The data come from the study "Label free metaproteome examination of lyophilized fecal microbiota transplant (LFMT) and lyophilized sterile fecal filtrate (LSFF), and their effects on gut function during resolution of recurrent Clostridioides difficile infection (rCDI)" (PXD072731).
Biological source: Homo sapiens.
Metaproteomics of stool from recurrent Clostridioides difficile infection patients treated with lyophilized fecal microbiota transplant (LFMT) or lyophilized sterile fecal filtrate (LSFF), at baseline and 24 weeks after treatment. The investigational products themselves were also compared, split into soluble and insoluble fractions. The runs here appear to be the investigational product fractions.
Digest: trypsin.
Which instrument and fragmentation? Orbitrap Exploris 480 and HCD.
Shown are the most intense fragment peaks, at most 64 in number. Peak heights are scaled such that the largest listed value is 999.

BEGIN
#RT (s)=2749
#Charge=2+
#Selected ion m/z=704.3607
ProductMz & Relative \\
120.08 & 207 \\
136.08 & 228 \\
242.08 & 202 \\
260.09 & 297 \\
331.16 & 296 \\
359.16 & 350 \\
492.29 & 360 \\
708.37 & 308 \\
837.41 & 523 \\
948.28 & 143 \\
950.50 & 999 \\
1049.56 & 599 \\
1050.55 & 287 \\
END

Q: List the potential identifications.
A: GSDVVIETDFGLR
Assignment confidence: secure

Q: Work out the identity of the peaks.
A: immonium F 120.08, b3-H2O 242.08, b3 260.09, a4 331.16, b4 359.16, y4 492.29, y6 708.37, y7 837.41, y8 950.50, y9 1049.56

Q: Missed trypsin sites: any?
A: No missed cleavages.